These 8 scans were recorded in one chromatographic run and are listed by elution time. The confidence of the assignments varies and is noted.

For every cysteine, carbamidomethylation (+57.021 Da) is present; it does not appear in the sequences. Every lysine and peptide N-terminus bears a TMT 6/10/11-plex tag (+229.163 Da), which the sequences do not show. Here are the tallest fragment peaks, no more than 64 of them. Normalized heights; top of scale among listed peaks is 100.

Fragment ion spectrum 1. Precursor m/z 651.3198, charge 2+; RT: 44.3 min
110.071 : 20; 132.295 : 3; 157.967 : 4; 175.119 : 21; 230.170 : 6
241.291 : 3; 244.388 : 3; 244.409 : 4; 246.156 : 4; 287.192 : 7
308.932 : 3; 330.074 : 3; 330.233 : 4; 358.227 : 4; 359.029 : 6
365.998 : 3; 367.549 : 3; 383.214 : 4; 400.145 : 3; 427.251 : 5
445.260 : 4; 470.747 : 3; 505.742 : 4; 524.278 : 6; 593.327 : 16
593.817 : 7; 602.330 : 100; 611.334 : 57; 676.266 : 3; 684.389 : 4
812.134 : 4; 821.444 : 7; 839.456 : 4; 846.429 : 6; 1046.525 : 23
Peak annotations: imm(H) at 110.07 | y1 at 175.12 | cleaved tag at 230.17 | y2 at 246.16 | b1 at 287.19 | a2 at 330.23 | b2 at 358.23 | y3 at 383.21 | b3-H2O at 427.25 | b3 at 445.26 | p-H3PO4++ at 602.33 | b6-H3PO4 at 684.39 | b7-H3PO4 at 821.44 | y8-H3PO4 at 846.43
Putative IDs:
  GASVT[Phospho]GHHAR	85%
  GAS[Phospho]VTGHHAR	15%
The peaks do not settle the modification site.
Modifications: phosphorylation on T5 | Taxon: Chlamydomonas reinhardtii

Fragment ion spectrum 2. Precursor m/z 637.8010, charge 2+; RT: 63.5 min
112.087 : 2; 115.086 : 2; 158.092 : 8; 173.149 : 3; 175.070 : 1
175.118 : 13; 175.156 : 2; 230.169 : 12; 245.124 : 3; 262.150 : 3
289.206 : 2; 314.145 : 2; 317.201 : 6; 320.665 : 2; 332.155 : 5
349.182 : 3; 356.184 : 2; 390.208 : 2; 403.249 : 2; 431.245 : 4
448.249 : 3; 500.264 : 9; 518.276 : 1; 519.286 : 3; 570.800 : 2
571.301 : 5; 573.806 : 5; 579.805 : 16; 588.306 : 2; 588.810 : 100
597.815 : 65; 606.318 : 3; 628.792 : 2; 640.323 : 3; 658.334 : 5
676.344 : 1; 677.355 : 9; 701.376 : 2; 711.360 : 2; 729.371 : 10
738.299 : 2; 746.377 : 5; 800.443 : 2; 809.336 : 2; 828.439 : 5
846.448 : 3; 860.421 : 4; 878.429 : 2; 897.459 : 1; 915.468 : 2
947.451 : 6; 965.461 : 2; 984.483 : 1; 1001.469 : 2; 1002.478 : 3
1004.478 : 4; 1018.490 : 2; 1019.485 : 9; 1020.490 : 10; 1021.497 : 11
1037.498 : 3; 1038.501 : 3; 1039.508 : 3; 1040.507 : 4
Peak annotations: imm(R-NH3) at 112.09 | y1-NH3 at 158.09 | int(SS) at 175.07 | y1 at 175.12 | cleaved tag at 230.17 | y2-NH3 at 245.12 | y2 at 262.15 | a1 at 289.21 | b1 at 317.20 | y3-NH3 at 332.16 | y3 at 349.18 | a2 at 403.25 | b2 at 431.25 | y4 at 448.25 | b3-H3PO4 at 500.26 | y5 at 519.29 | b4-H3PO4 at 571.30 | y6-H2O at 588.31 | p-H3PO4++ at 588.81 | y6 at 606.32 | p-H2O++ at 628.79 | b5-H3PO4 at 658.33 | y7 at 677.36 | b6-H3PO4 at 729.37 | b5-H2O at 738.30 | y8-H3PO4 at 746.38 | b6-H2O at 809.34 | b7-H3PO4 at 828.44 | y9-H3PO4 at 860.42 | b8-H3PO4 at 915.47
Putative IDs:
  SNS[Phospho]ASAVSSR	99%
Modifications: phosphorylation on S3 | Taxon: Chlamydomonas reinhardtii

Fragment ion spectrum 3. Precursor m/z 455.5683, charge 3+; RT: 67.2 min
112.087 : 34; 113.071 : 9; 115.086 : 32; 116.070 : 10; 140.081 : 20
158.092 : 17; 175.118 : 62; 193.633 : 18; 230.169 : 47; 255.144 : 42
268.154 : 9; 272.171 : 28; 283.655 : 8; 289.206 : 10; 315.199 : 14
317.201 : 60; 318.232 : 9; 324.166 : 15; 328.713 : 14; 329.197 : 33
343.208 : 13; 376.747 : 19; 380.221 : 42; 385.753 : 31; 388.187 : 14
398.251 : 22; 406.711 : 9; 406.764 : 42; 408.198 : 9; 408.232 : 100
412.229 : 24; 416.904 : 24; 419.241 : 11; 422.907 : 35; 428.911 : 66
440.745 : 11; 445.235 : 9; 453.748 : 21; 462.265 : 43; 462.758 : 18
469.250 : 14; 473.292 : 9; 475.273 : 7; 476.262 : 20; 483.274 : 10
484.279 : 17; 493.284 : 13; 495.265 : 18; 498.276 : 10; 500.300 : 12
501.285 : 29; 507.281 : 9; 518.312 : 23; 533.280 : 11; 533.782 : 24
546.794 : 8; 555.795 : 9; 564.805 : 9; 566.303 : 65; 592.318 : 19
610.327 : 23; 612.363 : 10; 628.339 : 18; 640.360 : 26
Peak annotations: imm(R-NH3) at 112.09 | y1-NH3 at 158.09 | y1 at 175.12 | cleaved tag at 230.17 | y2-NH3 at 255.14 | y2 at 272.17 | a1 at 289.21 | b1 at 317.20 | b4++ at 329.20 | y3 at 343.21 | y4-H3PO4 at 412.23 | b6-H2O++ at 419.24 | p-H3PO4+++ at 422.91 | b7-H3PO4++ at 462.76 | a3 at 473.29 | b3-H2O at 483.27 | b8-H3PO4++ at 498.28 | b3 at 501.29 | y6-H3PO4 at 610.33 | b4-NH3 at 640.36
Putative IDs:
  SPSRPTS[Phospho]APR	70%
  SPSRPT[Phospho]SAPR	25%
The peaks do not settle the modification site.
Taxon: Chlamydomonas reinhardtii

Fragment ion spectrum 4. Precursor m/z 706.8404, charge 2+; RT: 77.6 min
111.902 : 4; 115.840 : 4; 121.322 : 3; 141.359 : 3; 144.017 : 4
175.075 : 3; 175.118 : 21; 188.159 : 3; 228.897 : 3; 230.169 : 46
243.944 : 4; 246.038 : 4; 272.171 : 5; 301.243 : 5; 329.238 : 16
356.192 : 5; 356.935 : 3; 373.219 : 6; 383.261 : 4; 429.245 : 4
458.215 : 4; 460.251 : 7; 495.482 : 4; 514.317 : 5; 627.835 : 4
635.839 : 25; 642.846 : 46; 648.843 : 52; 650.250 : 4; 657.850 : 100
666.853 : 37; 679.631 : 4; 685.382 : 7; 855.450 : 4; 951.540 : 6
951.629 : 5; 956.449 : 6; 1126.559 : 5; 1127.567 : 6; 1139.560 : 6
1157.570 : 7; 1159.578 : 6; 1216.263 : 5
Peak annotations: y1 at 175.12 | cleaved tag at 230.17 | a1 at 301.24 | b1 at 329.24 | y3-NH3 at 356.19 | y3 at 373.22 | y4 at 460.25 | b4 at 514.32 | p-H3PO4++ at 657.85 | b7 at 685.38 | b9-H3PO4 at 855.45
Putative IDs:
  VGAGGGGST[Phospho]SPTR	55%
  VGAGGGGS[Phospho]TSPTR	40%
The peaks do not settle the modification site.
Taxon: Chlamydomonas reinhardtii

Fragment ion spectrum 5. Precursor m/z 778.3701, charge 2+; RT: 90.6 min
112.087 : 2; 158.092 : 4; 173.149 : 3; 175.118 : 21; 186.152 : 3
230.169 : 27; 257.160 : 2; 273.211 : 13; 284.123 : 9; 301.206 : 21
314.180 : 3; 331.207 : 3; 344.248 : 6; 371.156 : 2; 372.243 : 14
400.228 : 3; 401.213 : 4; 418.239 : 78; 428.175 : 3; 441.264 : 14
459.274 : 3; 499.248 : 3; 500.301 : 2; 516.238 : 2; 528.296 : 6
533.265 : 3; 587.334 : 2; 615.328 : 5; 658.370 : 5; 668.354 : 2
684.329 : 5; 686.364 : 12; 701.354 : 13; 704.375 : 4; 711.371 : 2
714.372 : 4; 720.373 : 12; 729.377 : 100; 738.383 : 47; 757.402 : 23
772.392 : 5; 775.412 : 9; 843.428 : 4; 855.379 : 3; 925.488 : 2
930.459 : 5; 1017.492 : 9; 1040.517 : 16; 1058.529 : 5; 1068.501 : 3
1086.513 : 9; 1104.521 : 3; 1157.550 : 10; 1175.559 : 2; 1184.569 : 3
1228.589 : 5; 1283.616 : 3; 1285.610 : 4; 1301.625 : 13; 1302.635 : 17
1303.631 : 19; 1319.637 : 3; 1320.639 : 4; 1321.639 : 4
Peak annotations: imm(R-NH3) at 112.09 | y1-NH3 at 158.09 | y1 at 175.12 | cleaved tag at 230.17 | y2-NH3 at 257.16 | a1 at 273.21 | int(PAD) at 284.12 | b1 at 301.21 | y3-NH3 at 314.18 | y3 at 331.21 | a2 at 344.25 | int(PADS) at 371.16 | b2 at 372.24 | y4-H2O at 400.23 | y4-NH3 at 401.21 | y4 at 418.24 | int(PADSG) at 428.18 | b3-H3PO4 at 441.26 | y5-NH3 at 516.24 | b4-H3PO4 at 528.30 | y5 at 533.27 | b5-H3PO4 at 615.33 | y7-NH3 at 684.33 | b6-H3PO4 at 686.36 | y7 at 701.35 | p-H3PO4++ at 729.38 | b7-H3PO4 at 757.40 | y8 at 772.39 | y9 at 843.43 | b7 at 855.38 | b9-H3PO4 at 925.49 | y10 at 930.46 | y11 at 1017.49 | b10-H3PO4 at 1040.52 | y12-H3PO4 at 1086.51 | y13-H3PO4 at 1157.55 | b12-H3PO4 at 1184.57
Putative IDs:
  AAS[Phospho]SSAAPADSGVR	85%
  AASS[Phospho]SAAPADSGVR	10%
The peaks do not settle the modification site.
Modifications: phosphorylation on S3

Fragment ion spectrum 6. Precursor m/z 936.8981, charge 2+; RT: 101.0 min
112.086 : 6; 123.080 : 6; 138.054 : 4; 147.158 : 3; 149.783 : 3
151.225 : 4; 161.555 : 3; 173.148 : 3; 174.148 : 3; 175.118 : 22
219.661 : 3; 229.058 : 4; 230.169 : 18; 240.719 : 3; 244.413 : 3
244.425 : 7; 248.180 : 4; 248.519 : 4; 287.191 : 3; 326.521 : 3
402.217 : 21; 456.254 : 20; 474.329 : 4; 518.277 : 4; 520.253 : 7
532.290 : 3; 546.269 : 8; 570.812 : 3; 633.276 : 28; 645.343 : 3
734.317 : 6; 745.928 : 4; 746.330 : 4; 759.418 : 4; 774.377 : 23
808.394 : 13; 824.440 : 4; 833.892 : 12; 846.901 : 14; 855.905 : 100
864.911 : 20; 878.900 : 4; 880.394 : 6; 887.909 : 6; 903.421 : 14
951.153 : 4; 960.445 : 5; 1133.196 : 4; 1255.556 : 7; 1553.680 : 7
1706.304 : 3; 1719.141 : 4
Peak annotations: imm(R-NH3) at 112.09 | y1 at 175.12 | cleaved tag at 230.17 | b1 at 287.19 | b2 at 402.22 | y4-CH4SO at 456.25 | a4 at 518.28 | y4 at 520.25 | b4 at 546.27 | b5 at 645.34 | b6 at 774.38 | p-H3PO4++ at 887.91 | b7 at 903.42 | b8 at 960.45 | b11-H3PO4 at 1255.56
Putative IDs:
  GDGSVEEGPES[Phospho]PTM[Oxidation]R	99%
Modifications: phosphorylation on S11 and oxidation on M14 | Taxon: Chlamydomonas reinhardtii

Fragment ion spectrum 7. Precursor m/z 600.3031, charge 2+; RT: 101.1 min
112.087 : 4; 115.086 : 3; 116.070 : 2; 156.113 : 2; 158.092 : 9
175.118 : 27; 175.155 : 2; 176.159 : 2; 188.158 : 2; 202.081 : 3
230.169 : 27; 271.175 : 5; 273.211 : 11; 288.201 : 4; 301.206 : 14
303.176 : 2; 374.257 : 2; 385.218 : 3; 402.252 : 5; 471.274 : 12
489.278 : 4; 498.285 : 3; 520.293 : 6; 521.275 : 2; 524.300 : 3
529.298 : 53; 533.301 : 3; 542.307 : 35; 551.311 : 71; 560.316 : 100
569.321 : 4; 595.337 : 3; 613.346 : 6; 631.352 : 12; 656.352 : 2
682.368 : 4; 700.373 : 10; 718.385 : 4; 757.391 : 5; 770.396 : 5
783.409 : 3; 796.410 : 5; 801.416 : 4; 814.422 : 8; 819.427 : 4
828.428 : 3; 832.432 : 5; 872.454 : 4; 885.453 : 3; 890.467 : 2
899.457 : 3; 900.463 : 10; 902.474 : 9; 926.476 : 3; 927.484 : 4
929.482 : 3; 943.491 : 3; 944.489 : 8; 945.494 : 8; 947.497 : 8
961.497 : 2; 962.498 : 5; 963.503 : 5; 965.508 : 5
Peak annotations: imm(R-NH3) at 112.09 | y1-NH3 at 158.09 | y1 at 175.12 | int(SN) at 202.08 | cleaved tag at 230.17 | y2-NH3 at 271.18 | a1 at 273.21 | y2 at 288.20 | b1 at 301.21 | a2 at 374.26 | y3-NH3 at 385.22 | b2 at 402.25 | b3-H3PO4 at 471.27 | y4 at 489.28 | b4-H3PO4 at 542.31 | p-H3PO4++ at 551.31 | y5 at 560.32 | b5-H3PO4 at 613.35 | y6 at 631.35 | b6-H3PO4 at 700.37 | y8-H3PO4 at 801.42 | b7-H3PO4 at 814.42
Putative IDs:
  ATS[Phospho]AASNLR	85%
  ATSAAS[Phospho]NLR	10%
The peaks do not settle the modification site.
Modifications: phosphorylation on S3 | Taxon: Chlamydomonas reinhardtii

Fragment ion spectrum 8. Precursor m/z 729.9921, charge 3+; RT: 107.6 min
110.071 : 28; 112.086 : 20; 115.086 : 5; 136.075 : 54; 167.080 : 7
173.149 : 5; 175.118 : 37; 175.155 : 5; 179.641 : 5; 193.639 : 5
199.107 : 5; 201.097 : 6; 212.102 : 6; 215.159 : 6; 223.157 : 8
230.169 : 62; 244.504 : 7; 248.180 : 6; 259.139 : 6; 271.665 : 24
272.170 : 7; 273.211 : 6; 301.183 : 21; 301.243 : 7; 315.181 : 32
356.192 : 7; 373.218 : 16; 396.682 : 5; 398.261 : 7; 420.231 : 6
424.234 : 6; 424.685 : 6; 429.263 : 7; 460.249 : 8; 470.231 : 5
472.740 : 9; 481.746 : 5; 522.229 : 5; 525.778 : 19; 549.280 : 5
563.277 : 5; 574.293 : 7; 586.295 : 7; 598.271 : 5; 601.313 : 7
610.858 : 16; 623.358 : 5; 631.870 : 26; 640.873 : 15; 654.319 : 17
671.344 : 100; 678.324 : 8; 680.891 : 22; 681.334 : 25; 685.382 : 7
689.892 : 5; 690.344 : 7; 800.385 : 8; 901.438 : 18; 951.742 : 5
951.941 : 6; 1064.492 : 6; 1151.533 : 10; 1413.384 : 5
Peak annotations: imm(R-NH3) at 112.09 | imm(Y) at 136.08 | y1 at 175.12 | b1++ at 193.64 | int(PT) at 199.11 | int(PN) at 212.10 | cleaved tag at 230.17 | y2-NH3 at 259.14 | b3-H3PO4++ at 271.67 | b4-H3PO4++ at 315.18 | y3-NH3 at 356.19 | y3 at 373.22 | y4 at 460.25 | b6-H3PO4++ at 470.23 | y5 at 574.29 | y6-NH3 at 654.32 | y6 at 671.34 | y7 at 800.39 | y8 at 901.44 | y9 at 1064.49 | y10 at 1151.53
Putative IDs:
  RSS[Phospho]SM[Oxidation]YSYTEPNSPTR	70%
  RS[Phospho]SSM[Oxidation]YSYTEPNSPTR	20%
  RSSS[Phospho]M[Oxidation]YSYTEPNSPTR	5%
The peaks do not settle the modification site.
Taxon: Chlamydomonas reinhardtii

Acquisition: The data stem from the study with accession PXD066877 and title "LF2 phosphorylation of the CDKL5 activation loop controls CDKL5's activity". Species: Chlamydomonas reinhardtii. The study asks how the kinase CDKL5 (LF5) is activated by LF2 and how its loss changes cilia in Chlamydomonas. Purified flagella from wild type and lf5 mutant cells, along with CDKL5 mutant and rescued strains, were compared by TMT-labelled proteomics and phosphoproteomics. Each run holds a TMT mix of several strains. Recorded for this sample: method: TMT 6-plex, Q Exactive Plus. Digestion protease: trypsin. The experiment used HCD for fragmentation.